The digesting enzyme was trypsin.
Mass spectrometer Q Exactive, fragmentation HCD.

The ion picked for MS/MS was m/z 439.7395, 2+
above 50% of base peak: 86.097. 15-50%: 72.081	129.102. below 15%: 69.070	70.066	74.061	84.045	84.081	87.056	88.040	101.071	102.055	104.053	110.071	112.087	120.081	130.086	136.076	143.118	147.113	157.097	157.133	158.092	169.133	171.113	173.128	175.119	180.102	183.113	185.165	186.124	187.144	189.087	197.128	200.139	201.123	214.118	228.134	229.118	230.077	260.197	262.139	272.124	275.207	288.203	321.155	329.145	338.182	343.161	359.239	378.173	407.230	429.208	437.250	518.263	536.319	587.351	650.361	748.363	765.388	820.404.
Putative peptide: LDNVVYR
P(correct): 99%
Mods: none; Formula: C39H63N11O12; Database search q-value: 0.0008; Precursor neutral mass: 877.464 Da
Identified fragments: 72.081 Imm-V; 86.097 Imm-L/I; 87.056 Imm-N; 88.040 Imm-D; 112.087 Imm-R-NH3; 136.076 Imm-Y; 158.092 y1-NH3; 175.119 y1; 186.124 internal NV-CO; 201.123 a2; 214.118 internal NV; 229.118 b2; 230.077 internal DN; 321.155 y2-NH3; 329.145 internal DNV; 338.182 y2; 343.161 b3; 437.250 y3; 536.319 y4; 650.361 y5; 748.363 y6-NH3; 765.388 y6